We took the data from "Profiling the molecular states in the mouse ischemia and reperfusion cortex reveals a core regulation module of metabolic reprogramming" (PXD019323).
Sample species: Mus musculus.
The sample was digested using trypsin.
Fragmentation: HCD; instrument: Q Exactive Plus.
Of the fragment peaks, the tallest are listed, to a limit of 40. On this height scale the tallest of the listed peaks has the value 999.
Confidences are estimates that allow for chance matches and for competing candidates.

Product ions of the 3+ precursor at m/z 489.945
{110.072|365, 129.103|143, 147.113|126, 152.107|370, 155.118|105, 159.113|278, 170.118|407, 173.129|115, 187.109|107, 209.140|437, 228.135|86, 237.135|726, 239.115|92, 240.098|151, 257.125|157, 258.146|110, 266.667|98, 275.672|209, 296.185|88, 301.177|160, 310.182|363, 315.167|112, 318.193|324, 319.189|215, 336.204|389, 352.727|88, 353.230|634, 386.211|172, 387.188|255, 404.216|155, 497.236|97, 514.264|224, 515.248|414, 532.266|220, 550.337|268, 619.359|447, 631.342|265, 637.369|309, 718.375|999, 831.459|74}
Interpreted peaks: 147.11 is y1 +K | 404.22 is y3 +QE | 631.34 is y5 +VQ | 718.38 is y6 +S | 831.46 is y7 +I | 237.14 is b2 +HV | 336.20 is b3 +V | 550.34 is b4 +K[hydroxyisobutyryl] | 275.67 is b4^2+ | 637.37 is b5 +S | 319.19 is b5^2+ | 129.10 is y1-18 | 258.15 is y2-18 | 387.19 is y3-17 | 514.26 is y4-18 | 515.25 is y4-17 | 318.19 is b3-18 | 266.67 is b4-18^2+ | 619.36 is b5-18 | 310.18 is b5-18^2+ | 209.14 is a2 | 159.11 is internal SV-28 | 187.11 is internal SV | 228.14 is internal VQ | 257.13 is internal QQ | 315.17 is internal SVQ | 110.07 is imm H
Best candidate: HVVK[hydroxyisobutyryl]SISVQQEK
Chance of being right: 90%
Mods: hydroxyisobutyrylation on K4
Chemical formula: C64H110N18O21
Monoisotopic mass: 1466.8093 Da
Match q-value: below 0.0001
Species: Mus musculus
Precursor neutral mass: 1466.813 Da